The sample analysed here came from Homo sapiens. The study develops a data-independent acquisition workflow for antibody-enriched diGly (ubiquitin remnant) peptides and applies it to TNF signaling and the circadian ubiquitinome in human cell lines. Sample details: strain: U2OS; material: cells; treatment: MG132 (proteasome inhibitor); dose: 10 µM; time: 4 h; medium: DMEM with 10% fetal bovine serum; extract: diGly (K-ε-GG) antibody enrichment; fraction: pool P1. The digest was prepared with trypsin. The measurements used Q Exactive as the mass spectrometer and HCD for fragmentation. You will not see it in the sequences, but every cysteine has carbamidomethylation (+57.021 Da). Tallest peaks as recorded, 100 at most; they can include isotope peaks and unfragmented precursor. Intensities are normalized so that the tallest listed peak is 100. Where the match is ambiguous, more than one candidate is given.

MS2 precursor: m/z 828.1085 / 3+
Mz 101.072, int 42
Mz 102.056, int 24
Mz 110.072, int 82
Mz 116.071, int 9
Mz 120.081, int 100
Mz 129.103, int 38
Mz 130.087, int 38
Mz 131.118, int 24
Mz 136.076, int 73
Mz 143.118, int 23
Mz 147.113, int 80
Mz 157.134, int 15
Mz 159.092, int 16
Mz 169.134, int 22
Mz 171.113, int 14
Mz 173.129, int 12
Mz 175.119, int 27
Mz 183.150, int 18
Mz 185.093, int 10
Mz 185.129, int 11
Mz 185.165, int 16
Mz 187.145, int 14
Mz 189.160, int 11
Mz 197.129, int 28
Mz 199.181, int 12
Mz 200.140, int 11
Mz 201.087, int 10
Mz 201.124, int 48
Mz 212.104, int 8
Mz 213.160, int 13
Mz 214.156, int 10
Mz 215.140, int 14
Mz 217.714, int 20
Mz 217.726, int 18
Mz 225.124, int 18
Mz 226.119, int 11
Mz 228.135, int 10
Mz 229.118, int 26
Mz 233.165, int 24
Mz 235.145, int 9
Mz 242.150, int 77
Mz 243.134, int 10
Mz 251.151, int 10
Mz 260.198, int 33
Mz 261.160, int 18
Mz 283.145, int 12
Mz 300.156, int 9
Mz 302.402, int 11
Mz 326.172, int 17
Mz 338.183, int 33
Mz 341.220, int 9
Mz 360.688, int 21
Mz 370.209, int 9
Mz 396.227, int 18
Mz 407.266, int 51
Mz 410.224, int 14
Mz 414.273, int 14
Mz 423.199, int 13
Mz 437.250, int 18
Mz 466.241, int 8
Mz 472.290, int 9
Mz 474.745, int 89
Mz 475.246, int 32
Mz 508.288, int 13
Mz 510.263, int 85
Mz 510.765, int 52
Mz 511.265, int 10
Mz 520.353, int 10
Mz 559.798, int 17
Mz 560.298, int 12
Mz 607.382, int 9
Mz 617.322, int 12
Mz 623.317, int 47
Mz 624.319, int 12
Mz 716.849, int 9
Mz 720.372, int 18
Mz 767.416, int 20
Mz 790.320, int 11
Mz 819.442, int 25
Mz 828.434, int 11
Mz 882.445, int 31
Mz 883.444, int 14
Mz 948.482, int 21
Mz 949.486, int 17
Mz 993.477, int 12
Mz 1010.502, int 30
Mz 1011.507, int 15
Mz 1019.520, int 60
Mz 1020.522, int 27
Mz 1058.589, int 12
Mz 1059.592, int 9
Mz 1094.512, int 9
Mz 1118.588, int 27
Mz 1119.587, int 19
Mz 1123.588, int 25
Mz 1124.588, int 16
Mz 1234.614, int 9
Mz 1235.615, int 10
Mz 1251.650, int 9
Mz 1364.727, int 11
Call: SLHVADPVEAVLQLQDCSIFIK, probability 99%
Formula: C111H180N28O34S | Calculated monoisotopic mass: 2481.2937 Da | Error: +4.0 ppm | Backbone bonds with an ion: 20 of 21 | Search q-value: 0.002 | Taxon: Homo sapiens | Termini: one end was not made by the enzyme
Annotation: 120.081 F immonium, 474.745 b(9)++, 510.263 b(10)++, 110.072 H immonium, 147.113 y(1), 242.150 LQ internal, 1019.520 b(10), 510.765 b(10)++ M+1, 407.266 y(3), 201.124 b(2), 623.317 b(6), 101.072 Q immonium, 130.087 y(1)-NH3, 129.103 y(1)-H2O, 338.183 b(3), 260.198 y(2), 475.246 b(9)++ M+1, 882.445 y(7), 1010.502 y(8), 197.129 PV internal, 1020.522 b(10) M+1, 1118.588 b(11), 229.118 VE internal, 819.442 b(8), 1123.588 y(9), 233.165 IF-CO internal, 102.056 E immonium, 143.118 VA-CO internal, 169.134 PV-CO internal, 360.688 b(7)++, 948.482 b(9), 767.416 y(6), 1119.587 b(11) M+1, 437.250 b(4), 720.372 b(7), 261.160 IF internal, 949.486 b(9) M+1, 559.798 b(11)++, 326.172 PVE internal, 1124.588 y(9) M+1, 185.165 VL-CO internal, 1011.507 y(8) M+1, 883.444 y(7) M+1, 171.113 VA internal, 410.224 b(8)++, 213.160 VL internal, 508.288 b(5), 423.199 HVAD internal, 560.298 b(11)++ M+1, 993.477 y(8)-NH3, 173.129 a(2), 624.319 b(6) M+1, 617.322 y(10)-H2O++, 1364.727 y(11), 520.353 y(4), 214.156 LQ-CO internal, 201.087 EA internal, 511.265 b(10)++ M+2, 251.151 LH internal, 1235.615 y(10)-NH3 M+1, 1234.614 y(10)-NH3, 1251.650 y(10), 341.220 VLQ internal, 607.382 y(5), 370.209 QLQ internal, 300.156 VEA internal